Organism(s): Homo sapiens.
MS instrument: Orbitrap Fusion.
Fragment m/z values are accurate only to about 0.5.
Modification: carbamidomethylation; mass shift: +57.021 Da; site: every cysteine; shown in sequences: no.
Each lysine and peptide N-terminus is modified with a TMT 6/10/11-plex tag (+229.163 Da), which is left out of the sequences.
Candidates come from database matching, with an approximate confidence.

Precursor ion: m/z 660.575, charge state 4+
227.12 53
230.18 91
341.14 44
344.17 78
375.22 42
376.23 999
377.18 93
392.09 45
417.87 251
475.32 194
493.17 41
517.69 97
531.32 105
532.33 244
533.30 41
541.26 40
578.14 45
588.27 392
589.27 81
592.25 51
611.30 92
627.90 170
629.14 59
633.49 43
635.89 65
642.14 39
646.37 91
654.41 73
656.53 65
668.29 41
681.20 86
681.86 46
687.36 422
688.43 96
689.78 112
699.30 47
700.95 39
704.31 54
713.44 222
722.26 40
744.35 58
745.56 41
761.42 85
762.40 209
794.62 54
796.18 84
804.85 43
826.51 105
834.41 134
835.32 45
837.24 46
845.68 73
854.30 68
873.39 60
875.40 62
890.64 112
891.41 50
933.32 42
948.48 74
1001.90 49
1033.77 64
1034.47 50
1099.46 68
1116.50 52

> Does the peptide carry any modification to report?
Yes. The peptide carries the following: oxidation on M6 and phosphorylation on S10.

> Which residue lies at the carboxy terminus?
Lysine [K].

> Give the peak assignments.
376.23 is y1+ +K; 475.32 is y2+ +V; 532.33 is y3+ +G; 646.37 is y4+ +N; 761.42 is y5+ +D; 1116.50 is y8+ +PEE; 531.32 is b3+ +STI; 588.27 is b4+ +G; 687.36 is b5+ +V; 834.41 is b6+ +M[Oxidation]; 417.87 is b6++; 875.40 is b14++; 744.35 is y5-NH3+; 873.39 is y6-NH3+; 804.85 is y13-H3PO4++; 627.90 is b10-H2O++; 656.53 is b11-H3PO4++; 713.44 is b12-H3PO4++; 826.51 is b14-H3PO4++; 948.48 is b16-H3PO4++; 762.40 is b12++ or b13-H3PO4++; 890.64 is y6+ or b15-H3PO4++; 377.18 is y1+ iso1; 533.30 is y3+ iso1; 589.27 is b4+ iso1; 688.43 is b5+ iso1; 835.32 is b6+ iso1

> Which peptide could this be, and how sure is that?
STIGVM[Oxidation]VTAS[Phospho]HNPEEDNGVK
Certainty: strong, 95%

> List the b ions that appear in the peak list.
b3, b4, b5, b6 and b14.

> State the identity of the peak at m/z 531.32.
The ion observed at m/z 531.32 is b3+. It represents the first 3 residues (STI), charge 1+.

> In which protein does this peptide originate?
Phosphoacetylglucosamine mutase (PGM3, O95394), residues 55 to 74.

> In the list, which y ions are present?
y1, y2, y3, y4, y5 and y8.